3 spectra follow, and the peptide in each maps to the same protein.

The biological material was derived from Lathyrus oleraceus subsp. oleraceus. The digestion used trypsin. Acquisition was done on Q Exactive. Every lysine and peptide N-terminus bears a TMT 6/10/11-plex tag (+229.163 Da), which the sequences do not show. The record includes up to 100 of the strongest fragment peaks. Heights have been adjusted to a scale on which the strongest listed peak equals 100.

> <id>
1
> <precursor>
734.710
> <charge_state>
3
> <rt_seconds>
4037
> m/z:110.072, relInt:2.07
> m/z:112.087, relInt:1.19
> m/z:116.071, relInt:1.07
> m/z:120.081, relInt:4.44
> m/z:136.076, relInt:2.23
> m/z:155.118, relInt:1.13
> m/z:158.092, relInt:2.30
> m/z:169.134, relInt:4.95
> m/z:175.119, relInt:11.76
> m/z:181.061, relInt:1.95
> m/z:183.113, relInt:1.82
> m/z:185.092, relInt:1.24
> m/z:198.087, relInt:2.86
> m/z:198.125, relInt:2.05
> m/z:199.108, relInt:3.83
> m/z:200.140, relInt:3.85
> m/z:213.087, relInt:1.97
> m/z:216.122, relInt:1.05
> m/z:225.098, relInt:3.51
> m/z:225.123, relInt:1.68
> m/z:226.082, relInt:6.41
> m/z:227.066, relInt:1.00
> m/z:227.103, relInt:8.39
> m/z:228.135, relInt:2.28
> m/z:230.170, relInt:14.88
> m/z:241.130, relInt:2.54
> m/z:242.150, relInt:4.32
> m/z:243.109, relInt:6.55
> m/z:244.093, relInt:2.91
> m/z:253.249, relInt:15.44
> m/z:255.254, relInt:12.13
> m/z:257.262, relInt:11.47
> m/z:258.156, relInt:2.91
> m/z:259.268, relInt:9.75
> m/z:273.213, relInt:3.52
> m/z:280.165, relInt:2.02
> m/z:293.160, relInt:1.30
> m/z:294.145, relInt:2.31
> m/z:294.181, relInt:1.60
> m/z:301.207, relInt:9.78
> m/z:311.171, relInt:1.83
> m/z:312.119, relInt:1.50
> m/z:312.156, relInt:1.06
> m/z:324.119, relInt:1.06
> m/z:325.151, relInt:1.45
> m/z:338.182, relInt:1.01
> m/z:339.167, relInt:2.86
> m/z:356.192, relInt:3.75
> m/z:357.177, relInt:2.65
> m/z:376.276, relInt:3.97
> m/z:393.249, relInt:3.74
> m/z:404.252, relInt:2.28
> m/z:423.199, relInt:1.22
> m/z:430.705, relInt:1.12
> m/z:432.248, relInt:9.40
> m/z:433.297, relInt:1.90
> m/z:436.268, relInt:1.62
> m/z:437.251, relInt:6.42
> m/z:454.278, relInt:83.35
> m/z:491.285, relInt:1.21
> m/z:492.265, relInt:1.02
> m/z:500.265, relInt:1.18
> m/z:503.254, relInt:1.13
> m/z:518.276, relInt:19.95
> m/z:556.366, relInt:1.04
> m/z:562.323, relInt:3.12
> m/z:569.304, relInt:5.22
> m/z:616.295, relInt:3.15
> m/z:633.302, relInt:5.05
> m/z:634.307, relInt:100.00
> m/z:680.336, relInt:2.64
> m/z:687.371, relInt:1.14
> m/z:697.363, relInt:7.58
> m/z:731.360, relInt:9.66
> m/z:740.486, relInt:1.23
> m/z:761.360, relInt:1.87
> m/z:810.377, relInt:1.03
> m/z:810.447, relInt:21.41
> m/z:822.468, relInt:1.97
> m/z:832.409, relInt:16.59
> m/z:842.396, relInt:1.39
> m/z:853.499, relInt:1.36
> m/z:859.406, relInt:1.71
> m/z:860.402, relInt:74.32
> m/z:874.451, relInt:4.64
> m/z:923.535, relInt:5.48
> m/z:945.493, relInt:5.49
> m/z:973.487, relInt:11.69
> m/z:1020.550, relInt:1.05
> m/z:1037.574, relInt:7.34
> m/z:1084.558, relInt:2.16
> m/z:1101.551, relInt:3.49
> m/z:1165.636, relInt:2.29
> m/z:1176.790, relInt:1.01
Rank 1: AMSDPEIQNILQDPVM[+15.9949]R
ID confidence: almost certain
Next best: none found
Fragment ions: 112.087 is Imm-R-NH3, 158.092 is y1-NH3, 175.119 is y1, 185.092 is DP-CO internal, 199.108 is PE-CO internal, 200.140 is NI-CO internal, 213.087 is DP internal, 227.103 is PE internal, 228.135 is NI internal, 230.170 is intact tag, 242.150 is IQ internal, 243.109 is QN internal, 244.093 is QD internal, 258.156 is y2-CH4SO, 273.213 is a1, 301.207 is b1, 312.156 is DPV internal, 356.192 is IQN internal, 357.177 is LQD internal, 404.252 is a2, 432.248 is b2, 454.278 is y4-CH4SO, 491.285 is a3, 500.265 is y4-H2O, 518.276 is y4, 569.304 is y5-CH4SO, 616.295 is b4-H2O, 633.302 is y5, 634.307 is b4, 697.363 is y6-CH4SO, 731.360 is b5, 761.360 is y6, 810.447 is y7-CH4SO, 832.409 is a6, 842.396 is b6-H2O, 860.402 is b6, 874.451 is y7, 923.535 is y8-CH4SO, 945.493 is a7, 973.487 is b7, 1037.574 is y9-CH4SO, 1101.551 is b8, 1165.636 is y10-CH4SO

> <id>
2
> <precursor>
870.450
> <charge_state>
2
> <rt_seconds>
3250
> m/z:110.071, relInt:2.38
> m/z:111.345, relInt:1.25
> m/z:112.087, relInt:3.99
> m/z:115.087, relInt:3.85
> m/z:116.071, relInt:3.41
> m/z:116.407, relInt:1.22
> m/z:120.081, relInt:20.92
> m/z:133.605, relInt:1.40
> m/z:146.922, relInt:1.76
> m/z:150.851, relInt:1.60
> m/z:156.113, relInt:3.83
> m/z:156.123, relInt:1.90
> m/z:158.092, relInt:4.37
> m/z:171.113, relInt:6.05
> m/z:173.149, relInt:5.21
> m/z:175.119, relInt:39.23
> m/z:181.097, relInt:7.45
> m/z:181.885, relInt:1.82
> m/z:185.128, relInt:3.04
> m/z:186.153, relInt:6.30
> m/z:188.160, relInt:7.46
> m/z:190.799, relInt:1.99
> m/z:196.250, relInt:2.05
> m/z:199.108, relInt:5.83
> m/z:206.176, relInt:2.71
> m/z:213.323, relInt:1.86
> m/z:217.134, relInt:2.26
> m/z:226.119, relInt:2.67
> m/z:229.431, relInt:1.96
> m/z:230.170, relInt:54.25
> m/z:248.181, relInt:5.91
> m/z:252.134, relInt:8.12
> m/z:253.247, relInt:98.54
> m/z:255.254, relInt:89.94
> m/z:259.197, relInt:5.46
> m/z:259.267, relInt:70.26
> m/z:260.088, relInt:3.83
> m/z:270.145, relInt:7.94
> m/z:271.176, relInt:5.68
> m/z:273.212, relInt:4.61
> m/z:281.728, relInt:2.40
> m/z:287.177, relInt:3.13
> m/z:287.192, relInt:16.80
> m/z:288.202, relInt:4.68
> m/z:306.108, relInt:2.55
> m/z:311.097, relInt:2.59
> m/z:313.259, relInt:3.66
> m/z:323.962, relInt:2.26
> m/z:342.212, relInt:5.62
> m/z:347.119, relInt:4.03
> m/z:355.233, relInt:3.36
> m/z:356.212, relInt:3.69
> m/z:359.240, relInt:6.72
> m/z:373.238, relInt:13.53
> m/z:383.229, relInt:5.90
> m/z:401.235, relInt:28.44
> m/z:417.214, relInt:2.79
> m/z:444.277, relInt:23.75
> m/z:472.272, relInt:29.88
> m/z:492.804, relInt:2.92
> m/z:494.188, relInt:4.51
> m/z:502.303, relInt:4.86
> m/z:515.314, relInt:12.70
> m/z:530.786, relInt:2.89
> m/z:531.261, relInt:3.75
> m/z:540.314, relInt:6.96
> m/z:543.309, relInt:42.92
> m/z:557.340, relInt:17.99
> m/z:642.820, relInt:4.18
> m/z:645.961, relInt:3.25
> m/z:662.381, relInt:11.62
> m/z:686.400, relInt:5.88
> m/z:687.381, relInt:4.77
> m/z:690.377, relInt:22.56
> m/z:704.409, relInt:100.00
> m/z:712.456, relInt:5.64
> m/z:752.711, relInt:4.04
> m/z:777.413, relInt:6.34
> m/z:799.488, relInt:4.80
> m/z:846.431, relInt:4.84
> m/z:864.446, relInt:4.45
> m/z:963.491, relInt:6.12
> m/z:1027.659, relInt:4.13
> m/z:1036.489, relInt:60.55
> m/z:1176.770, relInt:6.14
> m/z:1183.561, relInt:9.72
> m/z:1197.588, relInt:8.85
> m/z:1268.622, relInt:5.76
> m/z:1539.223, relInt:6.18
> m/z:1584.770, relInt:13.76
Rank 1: GNAAFSSGDFPTAIR
ID confidence: almost certain
Next best: none found
Fragment ions: 112.087 is Imm-R-NH3, 120.081 is Imm-F, 158.092 is y1-NH3, 171.113 is PT-CO internal, 175.119 is y1, 181.097 is PT-H2O internal, 185.128 is AI internal, 199.108 is PT internal, 230.170 is intact tag, 252.134 is PTA-H2O internal, 259.197 is a1, 260.088 is SGD internal, 270.145 is PTA internal, 271.176 is y2-NH3, 287.192 is b1, 288.202 is y2, 342.212 is y3-NH3, 347.119 is SSGD internal, 359.240 is y3, 373.238 is a2, 383.229 is PTAI internal, 401.235 is b2, 417.214 is FPTA internal, 444.277 is a3, 472.272 is b3, 515.314 is a4, 540.314 is y5-NH3, 543.309 is b4, 557.340 is y5, 662.381 is a5, 686.400 is y6-H2O, 687.381 is y6-NH3, 690.377 is b5, 704.409 is y6, 777.413 is b6, 846.431 is b7-H2O, 864.446 is b7, 963.491 is y9, 1036.489 is b9, 1183.561 is b10, 1197.588 is y11, 1268.622 is y12

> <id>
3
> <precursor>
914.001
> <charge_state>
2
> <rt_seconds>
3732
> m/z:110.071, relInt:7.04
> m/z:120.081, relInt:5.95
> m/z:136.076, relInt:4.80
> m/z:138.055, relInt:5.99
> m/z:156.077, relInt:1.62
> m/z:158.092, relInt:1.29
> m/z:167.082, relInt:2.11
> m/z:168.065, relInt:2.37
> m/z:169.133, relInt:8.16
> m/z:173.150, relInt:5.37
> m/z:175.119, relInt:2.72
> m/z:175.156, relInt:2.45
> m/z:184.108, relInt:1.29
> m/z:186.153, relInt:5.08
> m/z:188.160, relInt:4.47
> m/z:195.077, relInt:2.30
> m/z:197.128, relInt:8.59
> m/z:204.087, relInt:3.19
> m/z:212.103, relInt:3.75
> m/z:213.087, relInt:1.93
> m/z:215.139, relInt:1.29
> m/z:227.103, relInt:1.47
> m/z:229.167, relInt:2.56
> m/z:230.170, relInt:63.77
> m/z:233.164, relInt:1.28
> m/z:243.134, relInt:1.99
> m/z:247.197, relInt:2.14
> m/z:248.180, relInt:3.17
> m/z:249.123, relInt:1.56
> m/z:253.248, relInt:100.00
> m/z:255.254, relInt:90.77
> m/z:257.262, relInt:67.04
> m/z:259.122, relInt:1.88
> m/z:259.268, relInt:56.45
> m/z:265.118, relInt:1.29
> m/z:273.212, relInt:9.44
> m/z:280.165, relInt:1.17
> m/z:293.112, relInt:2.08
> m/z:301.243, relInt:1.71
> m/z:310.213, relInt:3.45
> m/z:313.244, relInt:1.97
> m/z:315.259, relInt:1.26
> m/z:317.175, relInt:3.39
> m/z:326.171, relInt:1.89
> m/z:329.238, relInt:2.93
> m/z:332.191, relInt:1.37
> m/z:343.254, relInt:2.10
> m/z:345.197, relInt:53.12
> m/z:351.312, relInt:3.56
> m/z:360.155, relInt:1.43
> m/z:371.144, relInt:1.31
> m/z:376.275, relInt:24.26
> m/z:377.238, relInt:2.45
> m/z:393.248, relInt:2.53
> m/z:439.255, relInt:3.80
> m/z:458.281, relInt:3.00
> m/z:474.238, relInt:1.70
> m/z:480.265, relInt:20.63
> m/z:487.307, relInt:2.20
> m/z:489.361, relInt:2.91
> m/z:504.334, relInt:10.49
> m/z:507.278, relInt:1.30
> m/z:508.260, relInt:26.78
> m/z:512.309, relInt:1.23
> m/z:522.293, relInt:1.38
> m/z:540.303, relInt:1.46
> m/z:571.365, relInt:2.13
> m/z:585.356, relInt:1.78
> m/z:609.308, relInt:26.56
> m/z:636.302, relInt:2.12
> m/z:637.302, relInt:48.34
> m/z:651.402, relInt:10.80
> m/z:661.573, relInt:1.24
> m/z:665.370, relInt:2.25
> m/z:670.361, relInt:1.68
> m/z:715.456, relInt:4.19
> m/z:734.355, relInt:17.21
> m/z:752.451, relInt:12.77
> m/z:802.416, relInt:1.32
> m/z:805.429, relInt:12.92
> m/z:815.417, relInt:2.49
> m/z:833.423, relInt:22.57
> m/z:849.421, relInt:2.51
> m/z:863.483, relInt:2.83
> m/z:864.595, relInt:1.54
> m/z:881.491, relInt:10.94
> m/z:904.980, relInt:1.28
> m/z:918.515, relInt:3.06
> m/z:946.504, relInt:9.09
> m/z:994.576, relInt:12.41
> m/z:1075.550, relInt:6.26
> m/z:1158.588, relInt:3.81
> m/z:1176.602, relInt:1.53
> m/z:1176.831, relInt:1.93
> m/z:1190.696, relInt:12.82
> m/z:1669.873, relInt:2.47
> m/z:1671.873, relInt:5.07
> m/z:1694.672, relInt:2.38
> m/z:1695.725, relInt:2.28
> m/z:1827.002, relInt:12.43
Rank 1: DYEPVIETFQK
ID confidence: almost certain
Next best: none found
Fragment ions: 120.081 is Imm-F, 136.076 is Imm-Y, 230.170 is intact tag, 310.213 is PVI internal, 326.171 is EPV internal, 345.197 is b1, 376.275 is y1, 439.255 is EPVI internal, 480.265 is a2, 487.307 is y2-NH3, 504.334 is y2, 508.260 is b2, 540.303 is PVIET internal, 609.308 is a3, 637.302 is b3, 651.402 is y3, 734.355 is b4, 752.451 is y4, 805.429 is a5, 815.417 is b5-H2O, 833.423 is b5, 863.483 is y5-H2O, 881.491 is y5, 918.515 is a6, 946.504 is b6, 994.576 is y6, 1075.550 is b7, 1158.588 is b8-H2O, 1176.602 is b8, 1190.696 is y8, 1827.002 is p

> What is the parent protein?
Hsp70-Hsp90 organizing protein 2 (KIW84_025240, A0A9D4YIN8, Pisum sativum).

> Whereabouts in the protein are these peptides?
GNAAFSSGDFPTAIR (9-23), DYEPVIETFQK (346-356), AMSDPEIQNILQDPVMR (526-542).

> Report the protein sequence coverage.
43 of 580 amino acid residues (7%).